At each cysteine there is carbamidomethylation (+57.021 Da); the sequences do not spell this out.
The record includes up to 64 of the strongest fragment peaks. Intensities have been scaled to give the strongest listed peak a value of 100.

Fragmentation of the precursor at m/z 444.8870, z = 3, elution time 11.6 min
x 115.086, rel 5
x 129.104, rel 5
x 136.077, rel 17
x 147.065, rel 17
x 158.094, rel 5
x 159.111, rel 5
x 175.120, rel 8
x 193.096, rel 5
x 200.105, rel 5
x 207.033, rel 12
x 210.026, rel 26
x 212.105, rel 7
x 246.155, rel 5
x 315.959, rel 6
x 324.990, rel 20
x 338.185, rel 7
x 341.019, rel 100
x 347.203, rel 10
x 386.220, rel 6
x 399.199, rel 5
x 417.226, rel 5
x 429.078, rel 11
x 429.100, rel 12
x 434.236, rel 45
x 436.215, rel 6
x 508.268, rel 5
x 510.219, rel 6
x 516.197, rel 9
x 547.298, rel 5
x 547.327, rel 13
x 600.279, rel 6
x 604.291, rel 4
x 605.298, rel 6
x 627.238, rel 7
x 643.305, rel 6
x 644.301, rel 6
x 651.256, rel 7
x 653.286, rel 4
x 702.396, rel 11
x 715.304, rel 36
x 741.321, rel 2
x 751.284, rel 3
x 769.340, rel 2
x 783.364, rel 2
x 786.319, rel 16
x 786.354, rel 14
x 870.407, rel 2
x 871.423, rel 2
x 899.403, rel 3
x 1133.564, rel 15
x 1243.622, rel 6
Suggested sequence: AQERDDALSTAR
Posterior probability: 99%
Modifications: none; Molecular formula: C52H89N19O22; Precursor error: -2.8 ppm; Neutral mass: 1331.639 Da; Order taken from the database: A1-Q2, E3-D5
Fragment annotation: 158.094 y1-NH3 | 175.120 y1 | 200.105 b2 | 246.155 y2 | 347.203 y3 | 434.236 y4 | 547.327 y5 | 600.279 b5 | 715.304 b6 | 786.354 b7 | 1133.564 y10 | 1243.622 y11-H2O

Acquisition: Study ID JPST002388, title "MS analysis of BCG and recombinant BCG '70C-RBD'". The study checks expression of a recombinant fusion protein (MPB70 C-terminal region with the SARS-CoV-2 spike receptor-binding domain) in Mycobacterium bovis BCG. Culture filtrate and cell lysate of parental BCG and recombinant BCG 70C-RBD were separated by SDS-PAGE, and bands near 40 and 60 kDa were analysed by LC-MS/MS. Experimental condition: organism: Mycobacterium bovis BCG; medium: Sauton medium; extract: SDS-PAGE gel band, in-gel trypsin digest. Proteins were proteolysed with trypsin. Instrument: TripleTOF 5600.